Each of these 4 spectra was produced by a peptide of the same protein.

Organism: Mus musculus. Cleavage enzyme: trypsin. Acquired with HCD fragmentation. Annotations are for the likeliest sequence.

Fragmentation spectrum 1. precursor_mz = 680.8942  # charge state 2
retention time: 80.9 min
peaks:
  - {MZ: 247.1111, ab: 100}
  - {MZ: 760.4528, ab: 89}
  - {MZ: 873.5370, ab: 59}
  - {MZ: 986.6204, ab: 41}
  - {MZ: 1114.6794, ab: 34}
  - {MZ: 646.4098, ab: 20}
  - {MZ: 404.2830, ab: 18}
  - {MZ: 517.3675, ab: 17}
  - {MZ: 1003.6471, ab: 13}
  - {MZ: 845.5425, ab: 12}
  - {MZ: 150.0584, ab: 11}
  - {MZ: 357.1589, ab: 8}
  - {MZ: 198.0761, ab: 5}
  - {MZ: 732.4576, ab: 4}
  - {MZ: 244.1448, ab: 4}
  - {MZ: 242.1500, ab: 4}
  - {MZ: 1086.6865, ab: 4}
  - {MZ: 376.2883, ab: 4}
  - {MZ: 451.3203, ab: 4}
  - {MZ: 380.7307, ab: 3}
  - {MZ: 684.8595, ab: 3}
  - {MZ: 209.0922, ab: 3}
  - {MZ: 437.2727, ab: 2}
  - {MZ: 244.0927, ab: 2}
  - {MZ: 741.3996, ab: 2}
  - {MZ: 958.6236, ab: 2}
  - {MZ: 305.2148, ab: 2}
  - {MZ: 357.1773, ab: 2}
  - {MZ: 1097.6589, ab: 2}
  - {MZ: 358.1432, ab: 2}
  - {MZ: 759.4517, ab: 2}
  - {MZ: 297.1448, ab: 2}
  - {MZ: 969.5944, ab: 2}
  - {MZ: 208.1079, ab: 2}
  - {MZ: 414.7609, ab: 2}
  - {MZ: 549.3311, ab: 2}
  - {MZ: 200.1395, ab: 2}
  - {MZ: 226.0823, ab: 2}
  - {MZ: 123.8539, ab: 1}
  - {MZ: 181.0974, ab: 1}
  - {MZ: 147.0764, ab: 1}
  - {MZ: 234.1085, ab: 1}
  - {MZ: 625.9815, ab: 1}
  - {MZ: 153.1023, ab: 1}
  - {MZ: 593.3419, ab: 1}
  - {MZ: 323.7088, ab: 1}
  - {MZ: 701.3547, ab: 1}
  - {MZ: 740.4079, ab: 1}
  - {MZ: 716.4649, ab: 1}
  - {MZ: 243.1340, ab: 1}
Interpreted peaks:
| m/z | ion |
|---|---|
| 150.0584 | y1 |
| 226.0823 | EN-18 internal |
| 242.1500 | LQ internal |
| 243.1340 | LE internal |
| 244.0927 | EN internal |
| 247.1111 | y2 |
| 305.2148 | intact tag |
| 357.1589 | y3-18 |
| 357.1773 | LEN internal |
| 358.1432 | y3-17 |
| 376.2883 | a1 |
| 404.2830 | b1 |
| 517.3675 | b2 |
| 646.4098 | b3 |
| 732.4576 | a4 |
| 760.4528 | b4 |
| 845.5425 | a5 |
| 873.5370 | b5 |
| 958.6236 | a6 |
| 969.5944 | b6-17 |
| 986.6204 | b6 |
| 1086.6865 | a7 |
| 1097.6589 | b7-17 |
| 1114.6794 | b7 |
Peptide matches:
- [TMTpro]-VLENILQPM (very strong)

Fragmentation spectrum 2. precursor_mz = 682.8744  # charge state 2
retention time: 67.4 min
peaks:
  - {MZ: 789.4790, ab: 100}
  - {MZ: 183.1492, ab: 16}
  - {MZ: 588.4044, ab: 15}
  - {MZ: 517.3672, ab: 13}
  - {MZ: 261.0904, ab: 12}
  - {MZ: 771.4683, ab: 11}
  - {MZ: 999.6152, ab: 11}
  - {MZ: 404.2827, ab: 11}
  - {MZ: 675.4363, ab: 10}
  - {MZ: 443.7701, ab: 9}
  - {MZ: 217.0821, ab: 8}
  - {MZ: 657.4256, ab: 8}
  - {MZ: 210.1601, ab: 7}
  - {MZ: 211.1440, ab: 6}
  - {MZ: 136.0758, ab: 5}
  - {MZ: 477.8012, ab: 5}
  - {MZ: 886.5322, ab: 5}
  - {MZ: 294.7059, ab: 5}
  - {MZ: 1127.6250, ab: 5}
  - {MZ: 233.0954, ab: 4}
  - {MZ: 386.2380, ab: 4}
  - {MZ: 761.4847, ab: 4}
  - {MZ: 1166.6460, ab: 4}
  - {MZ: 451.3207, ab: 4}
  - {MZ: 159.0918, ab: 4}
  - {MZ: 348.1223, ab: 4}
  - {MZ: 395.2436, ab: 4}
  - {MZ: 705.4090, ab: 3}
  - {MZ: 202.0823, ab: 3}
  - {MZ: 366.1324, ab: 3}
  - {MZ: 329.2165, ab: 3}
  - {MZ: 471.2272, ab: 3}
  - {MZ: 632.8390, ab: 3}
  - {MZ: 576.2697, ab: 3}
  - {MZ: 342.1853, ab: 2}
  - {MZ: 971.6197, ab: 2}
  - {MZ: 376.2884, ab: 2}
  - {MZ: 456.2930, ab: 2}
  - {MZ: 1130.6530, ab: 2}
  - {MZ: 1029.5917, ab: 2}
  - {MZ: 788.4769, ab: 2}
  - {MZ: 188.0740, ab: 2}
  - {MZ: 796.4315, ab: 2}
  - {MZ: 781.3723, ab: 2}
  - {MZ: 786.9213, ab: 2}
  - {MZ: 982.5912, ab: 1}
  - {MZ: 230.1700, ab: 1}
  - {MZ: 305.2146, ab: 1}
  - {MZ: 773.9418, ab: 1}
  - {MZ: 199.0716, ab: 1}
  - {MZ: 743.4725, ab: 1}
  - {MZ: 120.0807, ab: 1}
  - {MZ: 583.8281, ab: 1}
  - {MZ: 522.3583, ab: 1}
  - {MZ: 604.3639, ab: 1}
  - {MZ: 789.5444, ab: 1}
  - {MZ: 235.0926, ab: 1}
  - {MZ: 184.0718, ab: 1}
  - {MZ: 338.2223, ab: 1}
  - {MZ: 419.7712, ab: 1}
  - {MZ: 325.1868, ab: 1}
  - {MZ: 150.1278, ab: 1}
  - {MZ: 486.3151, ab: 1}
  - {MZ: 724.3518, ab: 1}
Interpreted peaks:
| m/z | ion |
|---|---|
| 183.1492 | PI-28 internal |
| 184.0718 | SN-18 internal |
| 202.0823 | SN internal |
| 211.1440 | PI internal |
| 217.0821 | y2-18 |
| 233.0954 | ME-28 internal |
| 235.0926 | y2 |
| 261.0904 | ME internal |
| 305.2146 | intact tag |
| 325.1868 | NPI internal |
| 342.1853 | PIM internal |
| 348.1223 | y3-18 |
| 366.1324 | y3 |
| 376.2884 | a1 |
| 404.2827 | b1 |
| 471.2272 | PIME internal |
| 517.3672 | b2 |
| 576.2697 | y5 |
| 588.4044 | b3 |
| 657.4256 | b4-18 |
| 675.4363 | b4 |
| 761.4847 | a5 |
| 771.4683 | b5-18 |
| 789.4790 | b5 |
| 886.5322 | b6 |
| 971.6197 | a7 |
| 982.5912 | b7-17 |
| 999.6152 | b7 |
| 1130.6530 | b8 |
Peptide matches:
- [TMTpro]-VLASNPIMES (very strong)

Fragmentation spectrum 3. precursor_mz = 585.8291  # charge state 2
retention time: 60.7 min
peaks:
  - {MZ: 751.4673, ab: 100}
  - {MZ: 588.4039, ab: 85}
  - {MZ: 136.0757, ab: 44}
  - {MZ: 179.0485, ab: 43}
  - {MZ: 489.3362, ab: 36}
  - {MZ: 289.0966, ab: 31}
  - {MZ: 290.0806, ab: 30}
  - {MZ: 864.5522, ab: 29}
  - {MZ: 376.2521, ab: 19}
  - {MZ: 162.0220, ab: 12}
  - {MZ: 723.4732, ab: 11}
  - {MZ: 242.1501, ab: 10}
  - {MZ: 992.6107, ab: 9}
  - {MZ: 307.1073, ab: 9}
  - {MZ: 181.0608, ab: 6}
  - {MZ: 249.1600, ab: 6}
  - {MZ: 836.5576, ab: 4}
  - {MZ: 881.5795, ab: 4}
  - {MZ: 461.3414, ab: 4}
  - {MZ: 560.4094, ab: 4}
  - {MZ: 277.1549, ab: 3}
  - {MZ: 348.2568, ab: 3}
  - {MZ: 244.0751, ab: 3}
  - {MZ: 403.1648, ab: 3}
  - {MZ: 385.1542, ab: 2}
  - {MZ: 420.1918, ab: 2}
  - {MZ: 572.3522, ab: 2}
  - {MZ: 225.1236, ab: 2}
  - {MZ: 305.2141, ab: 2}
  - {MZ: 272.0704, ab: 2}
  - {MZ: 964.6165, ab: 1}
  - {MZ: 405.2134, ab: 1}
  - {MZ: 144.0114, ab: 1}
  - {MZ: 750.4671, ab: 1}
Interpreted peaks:
| m/z | ion |
|---|---|
| 136.0757 | Imm-Y |
| 179.0485 | y1 |
| 242.1501 | LQ internal |
| 249.1600 | YL-28 internal |
| 277.1549 | YL internal |
| 289.0966 | y2-18 |
| 290.0806 | y2-17 |
| 305.2141 | intact tag |
| 307.1073 | y2 |
| 348.2568 | a1 |
| 376.2521 | b1 |
| 403.1648 | y3-17 |
| 405.2134 | YLQ internal |
| 420.1918 | y3 |
| 461.3414 | a2 |
| 489.3362 | b2 |
| 560.4094 | a3 |
| 588.4039 | b3 |
| 723.4732 | a4 |
| 751.4673 | b4 |
| 836.5576 | a5 |
| 864.5522 | b5 |
| 964.6165 | a6 |
| 992.6107 | b6 |
Peptide matches:
- [TMTpro]-AIVYLQC[Carbamidomethyl] (very strong)

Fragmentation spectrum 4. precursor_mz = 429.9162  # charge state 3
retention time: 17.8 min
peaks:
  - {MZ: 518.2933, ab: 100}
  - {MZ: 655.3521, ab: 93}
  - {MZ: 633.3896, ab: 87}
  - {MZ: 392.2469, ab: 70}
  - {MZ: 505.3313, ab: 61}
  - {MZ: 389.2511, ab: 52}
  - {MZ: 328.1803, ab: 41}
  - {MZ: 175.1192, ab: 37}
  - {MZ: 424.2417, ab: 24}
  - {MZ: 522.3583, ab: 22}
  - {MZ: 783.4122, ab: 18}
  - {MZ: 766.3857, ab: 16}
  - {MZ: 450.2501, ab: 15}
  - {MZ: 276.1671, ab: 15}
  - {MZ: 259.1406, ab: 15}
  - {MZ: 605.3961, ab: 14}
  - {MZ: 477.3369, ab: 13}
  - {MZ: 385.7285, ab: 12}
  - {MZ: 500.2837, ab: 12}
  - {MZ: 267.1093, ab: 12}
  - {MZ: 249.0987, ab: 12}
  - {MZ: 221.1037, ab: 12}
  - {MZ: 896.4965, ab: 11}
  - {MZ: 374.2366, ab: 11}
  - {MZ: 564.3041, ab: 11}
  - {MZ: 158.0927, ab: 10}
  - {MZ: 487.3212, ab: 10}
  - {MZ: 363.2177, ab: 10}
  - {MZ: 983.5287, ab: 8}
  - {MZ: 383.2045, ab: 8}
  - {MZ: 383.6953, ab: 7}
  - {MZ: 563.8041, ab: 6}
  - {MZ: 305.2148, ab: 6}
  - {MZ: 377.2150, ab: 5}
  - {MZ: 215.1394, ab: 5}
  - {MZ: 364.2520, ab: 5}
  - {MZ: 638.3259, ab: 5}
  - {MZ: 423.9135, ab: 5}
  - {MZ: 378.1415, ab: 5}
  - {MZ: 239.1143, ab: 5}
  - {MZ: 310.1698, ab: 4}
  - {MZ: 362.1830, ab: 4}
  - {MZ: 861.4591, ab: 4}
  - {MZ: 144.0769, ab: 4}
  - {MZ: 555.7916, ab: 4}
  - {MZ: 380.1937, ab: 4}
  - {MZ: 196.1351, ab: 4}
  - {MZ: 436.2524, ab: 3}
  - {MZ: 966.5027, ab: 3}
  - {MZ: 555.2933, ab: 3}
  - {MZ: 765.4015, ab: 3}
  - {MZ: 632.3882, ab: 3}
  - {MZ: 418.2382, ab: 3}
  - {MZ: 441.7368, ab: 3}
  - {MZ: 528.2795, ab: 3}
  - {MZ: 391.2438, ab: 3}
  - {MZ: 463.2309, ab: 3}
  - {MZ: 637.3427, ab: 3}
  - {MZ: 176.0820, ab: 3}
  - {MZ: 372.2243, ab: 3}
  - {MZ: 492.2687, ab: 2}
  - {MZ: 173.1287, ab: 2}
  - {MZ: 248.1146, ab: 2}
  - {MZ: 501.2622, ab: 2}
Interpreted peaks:
| m/z | ion |
|---|---|
| 158.0927 | y1-17 |
| 175.1192 | y1 |
| 215.1394 | IT internal |
| 239.1143 | HE-28 internal |
| 249.0987 | HE-18 internal |
| 259.1406 | y2-17 |
| 267.1093 | HE internal |
| 276.1671 | y2 |
| 305.2148 | intact tag |
| 328.1803 | y5^2+ |
| 362.1830 | HEI-18 internal |
| 364.2520 | a1 |
| 372.2243 | y3-17 |
| 377.2150 | b4-17^2+ |
| 380.1937 | HEI internal |
| 383.2045 | y6-18^2+ |
| 383.6953 | y6-17^2+ |
| 385.7285 | b4^2+ |
| 389.2511 | y3 |
| 392.2469 | b1 |
| 423.9135 | parent-18^3+ |
| 424.2417 | parent-17^3+ |
| 441.7368 | b5-17^2+ |
| 450.2501 | b5^2+ |
| 477.3369 | a2 |
| 487.3212 | b2-18 |
| 500.2837 | y4-18 |
| 501.2622 | y4-17 |
| 505.3313 | b2 |
| 518.2933 | y4 |
| 605.3961 | a3 |
| 633.3896 | b3 |
| 637.3427 | y5-18 |
| 638.3259 | y5-17 |
| 655.3521 | y5 |
| 765.4015 | y6-18 |
| 766.3857 | y6-17 |
| 783.4122 | y6 |
| 896.4965 | y7 |
Peptide matches:
- [TMTpro]-SLQHEITR (very strong)

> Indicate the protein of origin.
Unconventional myosin-Va (Myo5a, Q99104).